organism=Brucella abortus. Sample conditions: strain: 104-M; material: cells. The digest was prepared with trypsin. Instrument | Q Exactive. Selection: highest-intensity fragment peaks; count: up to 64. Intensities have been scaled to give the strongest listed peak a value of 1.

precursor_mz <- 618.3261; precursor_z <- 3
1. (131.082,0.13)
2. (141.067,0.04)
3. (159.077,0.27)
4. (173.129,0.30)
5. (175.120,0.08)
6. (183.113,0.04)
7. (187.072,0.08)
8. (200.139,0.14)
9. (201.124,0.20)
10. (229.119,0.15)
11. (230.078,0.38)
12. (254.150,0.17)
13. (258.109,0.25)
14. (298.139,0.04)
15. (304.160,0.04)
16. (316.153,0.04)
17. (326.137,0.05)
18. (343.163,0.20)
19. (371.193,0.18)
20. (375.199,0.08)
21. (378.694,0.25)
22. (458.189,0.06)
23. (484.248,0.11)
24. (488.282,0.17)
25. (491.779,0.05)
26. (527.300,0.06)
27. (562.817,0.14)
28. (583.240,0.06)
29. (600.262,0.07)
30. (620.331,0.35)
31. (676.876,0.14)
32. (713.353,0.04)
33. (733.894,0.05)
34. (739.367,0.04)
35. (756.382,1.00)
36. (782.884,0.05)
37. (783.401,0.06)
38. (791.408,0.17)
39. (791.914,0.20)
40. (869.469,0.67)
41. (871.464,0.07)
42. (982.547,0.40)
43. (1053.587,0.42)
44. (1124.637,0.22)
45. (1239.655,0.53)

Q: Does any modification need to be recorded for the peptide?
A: The answer is no.

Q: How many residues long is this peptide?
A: Number of residues: 17.

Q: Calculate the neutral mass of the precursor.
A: Take the m/z, subtract 1.00728, multiply what remains by 3, and you get 1851.956 Da.

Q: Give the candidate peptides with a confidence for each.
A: ASIDNIDAALIHMLAER, probability 0.99

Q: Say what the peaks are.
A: a2 = 131.082, b2-H2O = 141.067, b2 = 159.077, SI-CO internal = 173.129, y1 = 175.120, SI-H2O internal = 183.113, DA internal = 187.072, SI internal = 201.124, ID internal = 229.119, DN internal = 230.078, b3-H2O = 254.150, DAA internal = 258.109, SID-H2O internal = 298.139, y2 = 304.160, SID internal = 316.153, IDN internal = 343.163, IDAA internal = 371.193, y3 = 375.199, y6++ = 378.694, DNID internal = 458.189, y4 = 488.282, y8++ = 491.779, y9++ = 527.300, y10++ = 562.817, y11++ = 620.331, y12++ = 676.876, y13++ = 733.894, y6-NH3 = 739.367, y6 = 756.382, y14-NH3++ = 782.884, y14++ = 791.408, y14++ isotope = 791.914, y7 = 869.469, y8 = 982.547, y9 = 1053.587, y10 = 1124.637, y11 = 1239.655

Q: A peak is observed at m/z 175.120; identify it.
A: The m/z 175.120 peak is y1, meaning the last residue (R), charge 1+.

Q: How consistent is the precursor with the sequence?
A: The calculated m/z equals 618.3244; accordingly, the error equals +2.8 ppm.

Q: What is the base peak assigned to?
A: Ion: y6. m/z: 756.382. Corresponds to the last 6 residues (HMLAER), charge 1+.